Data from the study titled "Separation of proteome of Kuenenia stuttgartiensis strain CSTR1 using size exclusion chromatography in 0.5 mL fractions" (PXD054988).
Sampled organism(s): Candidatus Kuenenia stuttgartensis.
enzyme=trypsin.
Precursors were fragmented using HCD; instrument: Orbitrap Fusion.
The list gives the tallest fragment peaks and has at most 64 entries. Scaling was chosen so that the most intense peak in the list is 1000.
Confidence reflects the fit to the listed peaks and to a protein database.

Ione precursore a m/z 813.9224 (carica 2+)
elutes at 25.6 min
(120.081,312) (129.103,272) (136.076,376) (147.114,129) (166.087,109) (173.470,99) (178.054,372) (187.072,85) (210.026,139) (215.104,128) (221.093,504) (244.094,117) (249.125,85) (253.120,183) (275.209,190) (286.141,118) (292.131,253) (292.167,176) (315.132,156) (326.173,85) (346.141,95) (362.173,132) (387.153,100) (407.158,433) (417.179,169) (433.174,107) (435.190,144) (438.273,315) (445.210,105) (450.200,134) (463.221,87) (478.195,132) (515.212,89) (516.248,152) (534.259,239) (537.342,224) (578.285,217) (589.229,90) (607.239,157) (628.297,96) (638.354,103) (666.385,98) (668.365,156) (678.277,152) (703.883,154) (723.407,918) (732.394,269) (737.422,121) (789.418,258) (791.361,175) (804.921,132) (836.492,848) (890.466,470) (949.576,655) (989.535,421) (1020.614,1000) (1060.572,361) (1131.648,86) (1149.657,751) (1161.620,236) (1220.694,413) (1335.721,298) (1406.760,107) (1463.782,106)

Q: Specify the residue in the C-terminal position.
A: K, that is, lysine.

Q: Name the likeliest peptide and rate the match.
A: YGADAEALLGEVYKK
Match confidence: firm, 99%

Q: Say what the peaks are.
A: 1020.614 (y9), 723.407 (y6), 836.492 (y7), 1149.657 (y10), 949.576 (y8), 221.093 (b2), 407.158 (b4), 1220.694 (y11), 136.076 (Y immonium), 438.273 (y3), 1335.721 (y12), 129.103 (y1-H2O), 732.394 (y14²⁺), 292.131 (b3), 537.342 (y4), 275.209 (y2), 292.167 (internal YK), 791.361 (b8), 607.239 (b6), 315.132 (internal GADA), 668.365 (y12²⁺), 703.883 (y13²⁺), 678.277 (b7), 450.200 (a5), 478.195 (b5), 804.921 (precursor-H2O²⁺), 147.114 (y1), 286.141 (internal GEV), 244.094 (internal GAD), 1406.760 (y13), 1463.782 (y14), 387.153 (internal ADAE), 666.385 (y5), 589.229 (b6-H2O), 1131.648 (y10-H2O), 187.072 (internal AD)

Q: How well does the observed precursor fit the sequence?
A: The theoretical m/z is 813.9223, which gives an error of +0.1 ppm.